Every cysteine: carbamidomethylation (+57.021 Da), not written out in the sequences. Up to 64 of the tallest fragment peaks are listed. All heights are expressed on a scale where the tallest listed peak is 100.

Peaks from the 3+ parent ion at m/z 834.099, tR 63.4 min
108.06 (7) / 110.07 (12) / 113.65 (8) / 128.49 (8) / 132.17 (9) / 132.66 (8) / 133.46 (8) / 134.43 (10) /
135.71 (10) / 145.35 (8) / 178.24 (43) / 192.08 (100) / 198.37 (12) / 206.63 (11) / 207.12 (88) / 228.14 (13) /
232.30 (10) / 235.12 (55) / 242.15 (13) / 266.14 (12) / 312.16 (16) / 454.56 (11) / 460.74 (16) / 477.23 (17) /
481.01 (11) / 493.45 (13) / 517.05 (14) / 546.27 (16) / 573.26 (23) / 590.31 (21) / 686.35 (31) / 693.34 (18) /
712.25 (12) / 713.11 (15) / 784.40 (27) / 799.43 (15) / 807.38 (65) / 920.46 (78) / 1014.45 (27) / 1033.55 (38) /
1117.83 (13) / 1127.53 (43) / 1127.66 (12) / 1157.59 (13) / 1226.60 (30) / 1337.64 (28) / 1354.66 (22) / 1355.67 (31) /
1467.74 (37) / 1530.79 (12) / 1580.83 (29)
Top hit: (+26)-AHPDVFNILLQVLDDGHLTDNK [probable]
Explained intensity: 66% | Cleavages seen: 13 of 21 | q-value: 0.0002 | Protein match: Chaperone protein ClpB (clpB, A0A2G9IGD8)
Peaks accounted for: 110.07 -> immonium H; 207.12 -> a2; 228.14 -> internal NI; 235.12 -> b2; 242.15 -> internal LQ; 312.16 -> internal PDV; 460.74 -> b8 2+; 477.23 -> y4; 546.27 -> b5; 573.26 -> internal PDVFN; 590.31 -> y5; 686.35 -> internal PDVFNI; 693.34 -> b6; 784.40 -> y7; 807.38 -> b7; 920.46 -> b8; 1014.45 -> y9; 1033.55 -> b9; 1127.53 -> y10; 1226.60 -> y11; 1337.64 -> y12-NH3; 1354.66 -> y12; 1355.67 -> y12 isotope; 1467.74 -> y13; 1580.83 -> y14

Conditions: Species: Prevotella intermedia ATCC 25611 = DSM 20706. Sample conditions: strain: ATCC 25611. Cleaved with trypsin. Fragmentation was carried out by HCD, with Orbitrap Fusion Lumos as the instrument.